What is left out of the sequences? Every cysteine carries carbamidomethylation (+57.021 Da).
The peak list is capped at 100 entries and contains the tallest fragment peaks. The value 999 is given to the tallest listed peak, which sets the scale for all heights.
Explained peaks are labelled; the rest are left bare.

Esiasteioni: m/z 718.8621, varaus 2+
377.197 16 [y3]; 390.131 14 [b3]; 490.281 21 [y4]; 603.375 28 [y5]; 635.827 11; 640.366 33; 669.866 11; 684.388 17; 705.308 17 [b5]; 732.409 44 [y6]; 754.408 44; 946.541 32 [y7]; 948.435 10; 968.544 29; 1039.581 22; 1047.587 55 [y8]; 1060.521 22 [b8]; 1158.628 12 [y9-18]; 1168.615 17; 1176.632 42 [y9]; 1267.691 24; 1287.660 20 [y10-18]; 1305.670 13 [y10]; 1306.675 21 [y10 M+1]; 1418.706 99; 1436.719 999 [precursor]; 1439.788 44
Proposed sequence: MEETK[hydroxyisobutyryl]ELITEK [0.90]
Mods: hydroxyisobutyrylation on K5; Precursor mass error: -1.4 ppm; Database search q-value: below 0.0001; Taxon: Mus musculus; Residues whose order the peaks leave open: T9-K11

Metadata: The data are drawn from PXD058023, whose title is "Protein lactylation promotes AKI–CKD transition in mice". Organism(s): Mus musculus. Recorded for this sample: material: kidney. The peptides result from digestion with trypsin. Instrument = timsTOF Pro. These are deconvoluted peaks, so an ion of higher charge, the precursor included, can appear at its 1+ m/z.